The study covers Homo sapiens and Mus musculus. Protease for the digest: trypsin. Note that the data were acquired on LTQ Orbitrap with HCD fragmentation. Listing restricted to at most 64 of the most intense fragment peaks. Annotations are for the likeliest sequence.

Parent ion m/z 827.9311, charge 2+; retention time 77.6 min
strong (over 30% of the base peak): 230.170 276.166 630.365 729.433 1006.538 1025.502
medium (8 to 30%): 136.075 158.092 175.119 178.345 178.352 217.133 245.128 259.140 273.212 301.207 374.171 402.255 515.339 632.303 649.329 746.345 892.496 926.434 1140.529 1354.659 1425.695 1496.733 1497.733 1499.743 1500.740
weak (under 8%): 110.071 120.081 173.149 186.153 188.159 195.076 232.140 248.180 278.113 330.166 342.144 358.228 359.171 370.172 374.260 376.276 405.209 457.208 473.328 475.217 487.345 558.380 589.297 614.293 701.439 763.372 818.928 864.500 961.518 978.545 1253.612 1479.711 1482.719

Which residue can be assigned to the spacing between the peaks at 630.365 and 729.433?
The residue matching the gap of 99.068 is valine (V), residue mass 99.068.

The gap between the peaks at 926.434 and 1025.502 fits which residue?
The separation is 99.068, consistent with valine (V) at residue mass 99.068.

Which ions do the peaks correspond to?
| m/z | ion |
|---|---|
| 120.081 | F immonium |
| 136.075 | Y immonium |
| 158.092 | y1-NH3 |
| 175.119 | y1 |
| 217.133 | internal-PF-CO |
| 230.170 | intact tag |
| 245.128 | internal-PF |
| 259.140 | y2-NH3 |
| 273.212 | a1 |
| 276.166 | y2 |
| 278.113 | internal-YN |
| 301.207 | b1 |
| 330.166 | internal-TLD |
| 359.171 | internal-NPF |
| 374.171 | internal-PFE |
| 374.260 | a2 |
| 402.255 | b2 |
| 405.209 | y3 |
| 475.217 | internal-PFET |
| 487.345 | a3 |
| 515.339 | b3 |
| 630.365 | b4 |
| 632.303 | y5-NH3 |
| 649.329 | y5 |
| 701.439 | a5 |
| 729.433 | b5 |
| 746.345 | y6-NH3 |
| 763.372 | y6 |
| 818.928 | precursor-H2O++ |
| 864.500 | a6 |
| 892.496 | b6 |
| 926.434 | y7 |
| 978.545 | a7 |
| 1006.538 | b7 |
| 1025.502 | y8 |
| 1140.529 | y9 |
| 1253.612 | y10 |
| 1354.659 | y11 |

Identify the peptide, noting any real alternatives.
{"[+229.1629]-ATLDVYNPFETR": "99%"}

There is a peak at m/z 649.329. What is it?
m/z 649.329 is identified as y5, representing the last 5 residues (PFETR), charge 1+.

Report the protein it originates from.
Secretory carrier-associated membrane protein 3 (SCAMP3, O14828, Homo sapiens), residues 36 to 47.